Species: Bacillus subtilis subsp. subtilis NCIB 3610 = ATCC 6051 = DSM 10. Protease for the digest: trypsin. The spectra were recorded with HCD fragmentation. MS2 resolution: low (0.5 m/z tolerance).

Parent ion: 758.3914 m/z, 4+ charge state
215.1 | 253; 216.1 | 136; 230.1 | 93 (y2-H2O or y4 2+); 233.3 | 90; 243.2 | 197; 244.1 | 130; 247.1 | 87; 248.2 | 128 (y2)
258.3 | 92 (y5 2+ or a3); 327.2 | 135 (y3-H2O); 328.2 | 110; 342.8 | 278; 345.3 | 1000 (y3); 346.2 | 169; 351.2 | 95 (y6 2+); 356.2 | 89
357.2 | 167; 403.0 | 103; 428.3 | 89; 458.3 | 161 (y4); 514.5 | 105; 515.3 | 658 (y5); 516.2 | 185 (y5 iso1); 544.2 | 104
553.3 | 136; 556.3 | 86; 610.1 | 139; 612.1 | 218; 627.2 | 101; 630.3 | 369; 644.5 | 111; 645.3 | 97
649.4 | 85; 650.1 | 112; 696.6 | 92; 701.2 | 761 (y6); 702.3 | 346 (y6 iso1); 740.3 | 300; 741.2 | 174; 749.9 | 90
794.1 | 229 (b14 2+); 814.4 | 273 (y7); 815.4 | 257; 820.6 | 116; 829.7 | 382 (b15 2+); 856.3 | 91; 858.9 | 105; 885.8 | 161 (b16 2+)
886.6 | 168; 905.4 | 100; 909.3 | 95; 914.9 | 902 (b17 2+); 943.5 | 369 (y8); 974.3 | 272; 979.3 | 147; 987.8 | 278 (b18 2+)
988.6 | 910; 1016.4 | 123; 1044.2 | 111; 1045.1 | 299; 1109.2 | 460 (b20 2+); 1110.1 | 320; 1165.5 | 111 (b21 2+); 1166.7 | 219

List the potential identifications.
LATYTKDDAFDHHAAIGFIELWGLPTK, 0.99

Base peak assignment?
The peak at m/z 345.3 is y3: the last 3 residues (PTK), charge 1+.